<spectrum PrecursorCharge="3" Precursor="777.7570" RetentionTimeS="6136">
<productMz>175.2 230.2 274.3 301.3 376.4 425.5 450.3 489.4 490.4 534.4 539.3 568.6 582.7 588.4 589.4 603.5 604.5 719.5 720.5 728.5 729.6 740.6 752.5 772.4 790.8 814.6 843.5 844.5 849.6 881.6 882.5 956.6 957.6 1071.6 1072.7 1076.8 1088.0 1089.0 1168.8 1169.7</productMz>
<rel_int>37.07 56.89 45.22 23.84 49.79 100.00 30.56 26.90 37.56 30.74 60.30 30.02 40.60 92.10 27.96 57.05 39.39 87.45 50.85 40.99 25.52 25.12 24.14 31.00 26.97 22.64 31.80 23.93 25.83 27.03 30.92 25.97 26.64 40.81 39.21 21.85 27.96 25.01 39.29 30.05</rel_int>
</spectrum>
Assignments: y(1) 175.2 | b(3)++ 425.5 | y(4) 534.4 | b(5)++ 539.3 | b(6)++ 582.7 | y(6) 752.5 | b(3) 849.6 | y(7) 881.6 | y(8) 1071.6 | b(5) 1076.8 | y(9) 1168.8 | y(9) M+1 1169.7
Best match: [TMT6plex]-K[TMT6plex]FDLNSPW[Trp->Kynurenin]EAFPVYR
Est. probability: 0.90
PTMs: a TMT 6/10/11-plex tag on the N-terminus, a TMT 6/10/11-plex tag on K1 and oxidation to kynurenine on W8
Monoisotopic mass: 2330.2465 Da
Error: +1.1 ppm
From protein: NADH dehydrogenase [ubiquinone] iron-sulfur protein 3, mitochondrial (NDUFS3, O75489)
Position in protein: 232-246
Neutral mass: 2330.249 Da

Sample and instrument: The sample comes from Homo sapiens. Digest: trypsin. MS instrument: Orbitrap Fusion | fragmentation: HCD. Fragment masses are of low resolution, good to about 0.5 m/z.